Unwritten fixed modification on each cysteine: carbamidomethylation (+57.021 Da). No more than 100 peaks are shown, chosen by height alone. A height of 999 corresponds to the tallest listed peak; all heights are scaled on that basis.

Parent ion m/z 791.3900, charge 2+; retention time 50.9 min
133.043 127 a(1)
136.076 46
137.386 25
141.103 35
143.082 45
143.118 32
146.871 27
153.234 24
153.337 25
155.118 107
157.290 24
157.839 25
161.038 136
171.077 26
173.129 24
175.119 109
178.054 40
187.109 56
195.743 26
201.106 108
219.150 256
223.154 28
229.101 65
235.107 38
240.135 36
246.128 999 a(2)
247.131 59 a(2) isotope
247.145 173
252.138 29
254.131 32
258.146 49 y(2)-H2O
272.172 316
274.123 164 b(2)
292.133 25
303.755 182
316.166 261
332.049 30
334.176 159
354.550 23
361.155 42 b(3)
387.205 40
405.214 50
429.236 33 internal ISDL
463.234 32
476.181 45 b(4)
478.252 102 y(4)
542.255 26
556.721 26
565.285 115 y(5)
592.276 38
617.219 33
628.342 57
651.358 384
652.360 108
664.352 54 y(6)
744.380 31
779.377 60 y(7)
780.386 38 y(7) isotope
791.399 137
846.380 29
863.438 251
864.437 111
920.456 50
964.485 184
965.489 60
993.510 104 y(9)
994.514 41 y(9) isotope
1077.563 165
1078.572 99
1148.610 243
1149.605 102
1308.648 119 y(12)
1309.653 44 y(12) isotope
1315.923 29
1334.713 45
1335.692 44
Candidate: CISDLTLDVSTTEK
Confidence: very high
Alternatives: none
Elemental formula: C65H112N16O27S
Precursor error: +3.2 ppm
Measured neutral mass: 1580.765 Da
Likely interfering peptide: VFSVAITPDHLEPR, 2+, precursor 790.93. Ions: y(1) 175.119, b(2) 247.145, y(2) 272.172, b(3) 334.176, y(5) 651.358, y(7) 863.438, y(8) 964.485, y(9) 1077.563, y(10) 1148.610, y(12) 1334.713

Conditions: In terms of species, the sample is from Equus caballus. Label-free proteomics of horse cheek tooth dental pulp to characterise protein changes with ageing and dental disease. Teeth came from mature adult, old healthy and diseased (apical infection) horses, with old healthy teeth as age-matched controls for disease. The sample: material: dental pulp of cheek tooth; extract: guanidine hydrochloride extract. Protein digestion was performed with trypsin. Instrument used: Q Exactive HF.